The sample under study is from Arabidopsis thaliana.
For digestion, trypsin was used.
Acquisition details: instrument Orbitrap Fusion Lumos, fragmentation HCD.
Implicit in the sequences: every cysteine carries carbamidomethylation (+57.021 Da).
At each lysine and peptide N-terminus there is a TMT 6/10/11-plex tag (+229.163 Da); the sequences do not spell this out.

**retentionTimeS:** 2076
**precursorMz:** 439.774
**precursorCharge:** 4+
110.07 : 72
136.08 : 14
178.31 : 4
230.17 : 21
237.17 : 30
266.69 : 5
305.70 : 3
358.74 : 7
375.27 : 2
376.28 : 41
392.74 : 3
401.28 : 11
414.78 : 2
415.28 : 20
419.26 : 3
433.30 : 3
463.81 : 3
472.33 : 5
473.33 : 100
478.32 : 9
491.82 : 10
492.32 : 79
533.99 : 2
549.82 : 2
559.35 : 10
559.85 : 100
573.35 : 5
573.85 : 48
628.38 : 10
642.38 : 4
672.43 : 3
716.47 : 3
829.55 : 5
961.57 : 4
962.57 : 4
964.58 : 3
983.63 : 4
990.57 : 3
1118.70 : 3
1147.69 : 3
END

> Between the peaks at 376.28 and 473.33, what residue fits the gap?
It works out to 97.05, which fits proline (P) (residue mass 97.05).

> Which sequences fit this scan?
EKLPGYHPK - 99%

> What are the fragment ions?
473.33 y2, 492.32 b5^2+, 110.07 immonium H, 573.85 b6^2+, 376.28 y1, 237.17 y2^2+, 230.17 whole tag, 415.28 b3^2+, 136.08 immonium Y, 358.74 b2^2+, 829.55 b3, 983.63 b5, 642.38 b7^2+, 716.47 b2, 305.70 y3^2+, 463.81 b4^2+

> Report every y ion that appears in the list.
y1, y2 and y3.

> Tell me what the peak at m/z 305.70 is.
The ion observed at m/z 305.70 is y3^2+. It represents the last 3 residues (HPK), charge 2+.

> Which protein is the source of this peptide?
Dehydrin ERD14 (ERD14, P42763), residues 166 to 174.